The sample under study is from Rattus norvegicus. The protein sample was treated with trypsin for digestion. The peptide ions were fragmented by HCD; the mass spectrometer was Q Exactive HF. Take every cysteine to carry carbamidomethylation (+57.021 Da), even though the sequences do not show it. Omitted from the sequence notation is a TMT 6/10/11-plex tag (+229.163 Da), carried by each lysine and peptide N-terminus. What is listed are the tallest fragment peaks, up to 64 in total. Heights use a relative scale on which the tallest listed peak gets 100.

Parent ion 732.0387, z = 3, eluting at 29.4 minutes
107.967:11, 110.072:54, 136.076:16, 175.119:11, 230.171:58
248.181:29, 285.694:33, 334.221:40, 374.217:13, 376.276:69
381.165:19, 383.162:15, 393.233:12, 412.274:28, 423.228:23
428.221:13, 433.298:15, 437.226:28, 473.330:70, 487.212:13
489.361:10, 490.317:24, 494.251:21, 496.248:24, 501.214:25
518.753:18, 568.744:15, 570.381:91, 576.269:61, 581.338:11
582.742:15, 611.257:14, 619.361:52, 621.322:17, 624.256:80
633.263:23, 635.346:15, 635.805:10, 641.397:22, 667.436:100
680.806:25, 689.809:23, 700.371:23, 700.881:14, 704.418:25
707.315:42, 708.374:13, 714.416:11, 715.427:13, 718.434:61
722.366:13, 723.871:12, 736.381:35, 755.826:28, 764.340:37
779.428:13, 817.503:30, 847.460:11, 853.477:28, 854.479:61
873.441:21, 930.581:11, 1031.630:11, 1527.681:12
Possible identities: {"YNQTHYDFDNPPPK": 0.99}
Chemical formula: C95[13C]8H146N22[15N]2O29
Matched intensity: 47%
Bonds covered: 10 of 13
Observed mass: 2193.094 Da
Order not shown by the fragments: N2-T4, F8-D9
Fragment assignments:
110.072  immonium H
136.076  immonium Y
230.171  whole tag
285.694  y3^2
334.221  y4^2
376.276  y1
393.233  b1
428.221  b5-18^2
437.226  b5^2
473.330  y2
518.753  b6^2
570.381  y3
576.269  b7^2
667.436  y4
707.315  b9^2
736.381  b4
755.826  b10-17^2
764.340  b10^2
873.441  b5
1527.681  b10